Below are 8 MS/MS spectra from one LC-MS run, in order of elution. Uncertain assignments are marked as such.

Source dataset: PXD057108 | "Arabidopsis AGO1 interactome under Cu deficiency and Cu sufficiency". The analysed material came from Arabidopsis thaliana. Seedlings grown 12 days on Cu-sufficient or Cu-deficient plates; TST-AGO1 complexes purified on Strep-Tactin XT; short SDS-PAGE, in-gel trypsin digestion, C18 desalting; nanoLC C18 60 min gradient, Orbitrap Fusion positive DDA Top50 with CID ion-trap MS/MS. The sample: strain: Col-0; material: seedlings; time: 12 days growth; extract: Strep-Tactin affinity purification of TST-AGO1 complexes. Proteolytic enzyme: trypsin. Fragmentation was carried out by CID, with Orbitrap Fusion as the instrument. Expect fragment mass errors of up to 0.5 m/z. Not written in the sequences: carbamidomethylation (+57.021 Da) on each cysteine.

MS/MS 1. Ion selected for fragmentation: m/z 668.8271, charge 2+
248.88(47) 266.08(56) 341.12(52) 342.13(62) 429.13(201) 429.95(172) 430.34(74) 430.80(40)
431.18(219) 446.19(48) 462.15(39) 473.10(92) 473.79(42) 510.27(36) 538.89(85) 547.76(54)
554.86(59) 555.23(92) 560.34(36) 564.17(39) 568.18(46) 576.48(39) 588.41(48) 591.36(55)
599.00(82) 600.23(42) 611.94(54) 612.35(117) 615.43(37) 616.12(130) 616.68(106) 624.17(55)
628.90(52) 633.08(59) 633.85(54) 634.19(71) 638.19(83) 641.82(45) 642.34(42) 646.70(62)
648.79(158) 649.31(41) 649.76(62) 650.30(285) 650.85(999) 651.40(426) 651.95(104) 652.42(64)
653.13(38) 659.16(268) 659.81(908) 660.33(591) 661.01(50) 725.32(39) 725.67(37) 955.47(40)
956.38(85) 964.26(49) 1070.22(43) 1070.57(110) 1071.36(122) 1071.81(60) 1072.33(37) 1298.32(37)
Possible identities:
- ELMHTHGGLGER, 90%
Peak annotations:
m/z 538.89: y10-18^2+
m/z 547.76: y10^2+
m/z 588.41: y6
m/z 612.35: b5
m/z 659.81: precursor-18^2+
m/z 725.32: y7

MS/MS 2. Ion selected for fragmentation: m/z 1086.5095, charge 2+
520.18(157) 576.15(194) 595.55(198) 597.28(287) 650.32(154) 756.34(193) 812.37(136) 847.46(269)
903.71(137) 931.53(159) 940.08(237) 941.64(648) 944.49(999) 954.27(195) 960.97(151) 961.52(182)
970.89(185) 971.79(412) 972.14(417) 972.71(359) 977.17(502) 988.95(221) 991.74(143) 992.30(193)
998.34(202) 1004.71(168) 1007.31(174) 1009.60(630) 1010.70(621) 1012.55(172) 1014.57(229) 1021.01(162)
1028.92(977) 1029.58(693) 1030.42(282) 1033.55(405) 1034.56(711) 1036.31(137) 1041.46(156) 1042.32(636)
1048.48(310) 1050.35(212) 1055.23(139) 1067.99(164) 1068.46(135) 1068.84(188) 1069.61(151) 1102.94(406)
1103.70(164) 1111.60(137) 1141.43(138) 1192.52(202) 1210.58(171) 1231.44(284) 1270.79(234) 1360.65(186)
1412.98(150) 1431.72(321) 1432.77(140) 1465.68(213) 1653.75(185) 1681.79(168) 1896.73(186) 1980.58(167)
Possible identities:
- SSNTTSYAEESAPSQIKDTR, 99%
Peak annotations:
m/z 812.37: b8
m/z 847.46: y7
m/z 941.64: b9
m/z 944.49: y8
m/z 1210.58: b12-18
m/z 1231.44: y11
m/z 1360.65: y12
m/z 1431.72: y13
m/z 1432.77: y13 iso1
m/z 1653.75: b16
m/z 1681.79: y15
m/z 1896.73: b18

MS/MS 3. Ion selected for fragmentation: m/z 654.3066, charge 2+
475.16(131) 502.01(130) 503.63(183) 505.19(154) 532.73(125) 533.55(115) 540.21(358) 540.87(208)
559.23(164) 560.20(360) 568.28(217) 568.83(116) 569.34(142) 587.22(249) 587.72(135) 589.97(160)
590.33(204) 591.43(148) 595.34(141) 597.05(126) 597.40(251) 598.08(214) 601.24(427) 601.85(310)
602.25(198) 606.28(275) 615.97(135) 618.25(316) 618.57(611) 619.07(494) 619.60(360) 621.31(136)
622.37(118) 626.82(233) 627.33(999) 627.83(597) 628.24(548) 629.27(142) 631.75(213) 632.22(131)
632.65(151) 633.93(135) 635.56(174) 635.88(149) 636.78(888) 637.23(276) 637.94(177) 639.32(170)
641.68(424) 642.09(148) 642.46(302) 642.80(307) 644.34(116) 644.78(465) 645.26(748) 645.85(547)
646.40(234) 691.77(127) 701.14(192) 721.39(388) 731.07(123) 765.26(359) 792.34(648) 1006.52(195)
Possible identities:
- TAETLAMDYHR, 99%
Peak annotations:
m/z 475.16: y3
m/z 587.22: b6
m/z 590.33: y4
m/z 645.26: precursor-18^2+
m/z 721.39: y5
m/z 792.34: y6
m/z 1006.52: y8

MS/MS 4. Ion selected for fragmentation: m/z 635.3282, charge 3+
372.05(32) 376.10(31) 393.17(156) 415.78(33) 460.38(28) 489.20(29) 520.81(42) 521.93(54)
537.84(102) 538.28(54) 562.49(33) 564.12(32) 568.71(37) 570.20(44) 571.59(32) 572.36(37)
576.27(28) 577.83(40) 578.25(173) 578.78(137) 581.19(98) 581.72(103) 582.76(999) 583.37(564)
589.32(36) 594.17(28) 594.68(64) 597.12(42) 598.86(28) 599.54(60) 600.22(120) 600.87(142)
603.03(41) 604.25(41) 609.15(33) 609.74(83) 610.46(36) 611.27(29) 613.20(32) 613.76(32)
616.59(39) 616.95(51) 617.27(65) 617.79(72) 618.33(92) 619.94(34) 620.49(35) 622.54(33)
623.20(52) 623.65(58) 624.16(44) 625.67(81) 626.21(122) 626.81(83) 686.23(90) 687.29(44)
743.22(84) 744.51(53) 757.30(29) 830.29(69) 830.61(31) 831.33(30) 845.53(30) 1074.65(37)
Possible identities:
- KRLEVDYGLSGPNEGNR, 90%
Peak annotations:
m/z 415.78: y8^2+
m/z 537.84: b9^2+
m/z 581.72: b10^2+
m/z 582.76: y11^2+
m/z 589.32: y5
m/z 600.87: b11-18^2+
m/z 609.74: b11^2+
m/z 626.21: b5
m/z 686.23: y6
m/z 687.29: y6 iso1
m/z 743.22: y7
m/z 830.29: y8
m/z 1074.65: b9

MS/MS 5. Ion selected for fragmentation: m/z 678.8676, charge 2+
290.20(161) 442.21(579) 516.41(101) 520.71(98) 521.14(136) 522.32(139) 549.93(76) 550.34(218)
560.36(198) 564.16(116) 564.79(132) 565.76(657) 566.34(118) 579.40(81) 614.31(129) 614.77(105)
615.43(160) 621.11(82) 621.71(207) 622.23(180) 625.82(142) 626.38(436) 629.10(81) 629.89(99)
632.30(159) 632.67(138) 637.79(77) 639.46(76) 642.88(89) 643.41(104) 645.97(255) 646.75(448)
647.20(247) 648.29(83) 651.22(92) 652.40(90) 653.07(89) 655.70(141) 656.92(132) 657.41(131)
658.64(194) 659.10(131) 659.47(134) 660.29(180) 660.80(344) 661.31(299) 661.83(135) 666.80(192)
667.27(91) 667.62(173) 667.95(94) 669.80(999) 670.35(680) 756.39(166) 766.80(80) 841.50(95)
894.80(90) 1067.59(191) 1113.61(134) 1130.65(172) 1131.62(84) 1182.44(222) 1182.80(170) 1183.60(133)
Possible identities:
- LISGSFHVGTNPK, 98%
Peak annotations:
m/z 442.21: y4-17
m/z 516.41: y5
m/z 522.32: y10^2+
m/z 565.76: y11^2+
m/z 615.43: y6
m/z 669.80: precursor-18^2+
m/z 841.50: b8
m/z 1113.61: b11
m/z 1130.65: y11
m/z 1131.62: y11 iso1

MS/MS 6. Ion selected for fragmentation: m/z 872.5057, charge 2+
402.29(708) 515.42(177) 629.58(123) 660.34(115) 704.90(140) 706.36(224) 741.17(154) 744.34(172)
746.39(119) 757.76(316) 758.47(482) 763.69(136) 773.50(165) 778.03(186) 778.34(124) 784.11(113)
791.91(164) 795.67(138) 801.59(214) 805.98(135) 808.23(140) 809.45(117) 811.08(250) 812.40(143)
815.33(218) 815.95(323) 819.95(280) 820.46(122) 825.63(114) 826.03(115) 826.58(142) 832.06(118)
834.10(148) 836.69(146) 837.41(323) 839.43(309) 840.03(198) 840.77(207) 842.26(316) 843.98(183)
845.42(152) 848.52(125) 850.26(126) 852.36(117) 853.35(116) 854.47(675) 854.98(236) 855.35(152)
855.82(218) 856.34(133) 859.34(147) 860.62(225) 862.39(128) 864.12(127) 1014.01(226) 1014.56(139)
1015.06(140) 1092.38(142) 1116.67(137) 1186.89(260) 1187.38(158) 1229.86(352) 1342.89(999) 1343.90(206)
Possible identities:
- AFVGKEKNELILPASK, 90%
Source protein: Protein RRC1 (RRC1, Q9C5J3)
Species: Arabidopsis thaliana
Peak annotations:
m/z 402.29: y4
m/z 515.42: y5
m/z 763.69: y14^2+
m/z 837.41: y15^2+
m/z 1116.67: b10
m/z 1229.86: b11
m/z 1342.89: b12
m/z 1343.90: b12 iso1

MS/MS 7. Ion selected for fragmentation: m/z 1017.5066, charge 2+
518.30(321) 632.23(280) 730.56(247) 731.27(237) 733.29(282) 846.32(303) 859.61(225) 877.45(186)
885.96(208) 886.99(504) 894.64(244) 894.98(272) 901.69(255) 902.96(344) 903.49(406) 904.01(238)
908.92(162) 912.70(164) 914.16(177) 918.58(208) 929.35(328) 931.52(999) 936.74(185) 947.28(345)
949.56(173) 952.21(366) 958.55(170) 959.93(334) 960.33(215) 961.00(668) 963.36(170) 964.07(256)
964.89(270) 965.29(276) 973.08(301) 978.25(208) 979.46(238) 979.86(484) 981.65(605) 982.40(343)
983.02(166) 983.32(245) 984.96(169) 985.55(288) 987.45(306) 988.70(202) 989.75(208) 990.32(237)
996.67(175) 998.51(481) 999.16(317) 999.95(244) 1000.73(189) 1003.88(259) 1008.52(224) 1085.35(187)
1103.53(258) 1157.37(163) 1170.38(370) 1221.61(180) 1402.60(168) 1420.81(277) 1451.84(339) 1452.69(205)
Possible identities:
- LINELSGSDSSPTTNTIER, 90%
Peak annotations:
m/z 518.30: y4
m/z 632.23: y5
m/z 733.29: y6
m/z 929.35: b9
m/z 931.52: y8
m/z 961.00: y18^2+
m/z 998.51: b10-18
m/z 1008.52: precursor-18^2+
m/z 1085.35: b11-18
m/z 1103.53: b11
m/z 1402.60: b14
m/z 1451.84: y14
m/z 1452.69: y14 iso1

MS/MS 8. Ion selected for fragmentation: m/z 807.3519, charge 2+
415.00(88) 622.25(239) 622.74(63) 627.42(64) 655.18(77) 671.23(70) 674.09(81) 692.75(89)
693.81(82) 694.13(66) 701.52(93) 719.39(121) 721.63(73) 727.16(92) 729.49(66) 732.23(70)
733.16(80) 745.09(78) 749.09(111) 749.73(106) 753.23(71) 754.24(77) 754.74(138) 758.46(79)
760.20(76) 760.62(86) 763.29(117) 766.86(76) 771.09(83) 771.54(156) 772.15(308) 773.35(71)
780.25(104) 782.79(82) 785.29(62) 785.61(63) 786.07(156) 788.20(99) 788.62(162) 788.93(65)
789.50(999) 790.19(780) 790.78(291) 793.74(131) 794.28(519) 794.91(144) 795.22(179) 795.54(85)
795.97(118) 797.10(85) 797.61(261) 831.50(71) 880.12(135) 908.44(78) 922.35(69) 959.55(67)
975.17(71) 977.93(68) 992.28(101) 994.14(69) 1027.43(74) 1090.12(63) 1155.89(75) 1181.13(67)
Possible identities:
- DSYYYNWPVYFP, 60%
- anything else, 40%
Peak annotations:
m/z 622.25: y5
m/z 788.20: b6-18
m/z 922.35: y7
m/z 992.28: b7